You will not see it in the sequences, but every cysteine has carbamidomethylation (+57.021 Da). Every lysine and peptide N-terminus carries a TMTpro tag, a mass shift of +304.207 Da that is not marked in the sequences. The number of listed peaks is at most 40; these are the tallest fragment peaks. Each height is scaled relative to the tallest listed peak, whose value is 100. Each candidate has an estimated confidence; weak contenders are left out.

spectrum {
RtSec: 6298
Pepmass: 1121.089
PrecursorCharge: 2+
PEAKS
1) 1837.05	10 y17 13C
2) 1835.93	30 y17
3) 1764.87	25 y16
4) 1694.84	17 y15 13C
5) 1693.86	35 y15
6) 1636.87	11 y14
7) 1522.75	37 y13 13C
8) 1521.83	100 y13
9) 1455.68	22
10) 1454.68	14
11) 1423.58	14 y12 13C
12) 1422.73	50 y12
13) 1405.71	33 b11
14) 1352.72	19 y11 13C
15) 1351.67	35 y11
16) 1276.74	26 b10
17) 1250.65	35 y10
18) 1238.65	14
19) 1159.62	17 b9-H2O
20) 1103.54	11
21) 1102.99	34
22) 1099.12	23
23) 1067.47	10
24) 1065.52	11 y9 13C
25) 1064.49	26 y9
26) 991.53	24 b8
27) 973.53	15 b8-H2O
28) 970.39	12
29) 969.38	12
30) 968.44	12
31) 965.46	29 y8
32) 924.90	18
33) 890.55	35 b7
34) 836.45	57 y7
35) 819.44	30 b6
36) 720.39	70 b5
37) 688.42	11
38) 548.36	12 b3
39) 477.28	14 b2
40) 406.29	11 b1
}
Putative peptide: TAAGDVATWVEGGFTWIR (near certain)
Calculated mass: 2240.1551 Da | Cleavages seen: 11 of 17 | Protein's organism: Streptomyces formicae | Neutral mass: 2240.163 Da

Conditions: Sample from Streptomyces formicae. Conditions of this sample: material: whole-cell biomass; medium: SFM agar; time: 5 days growth. Protease: trypsin. The measurements used Orbitrap Eclipse as the mass spectrometer and CID for fragmentation. Fragment tolerance: 0.5 m/z.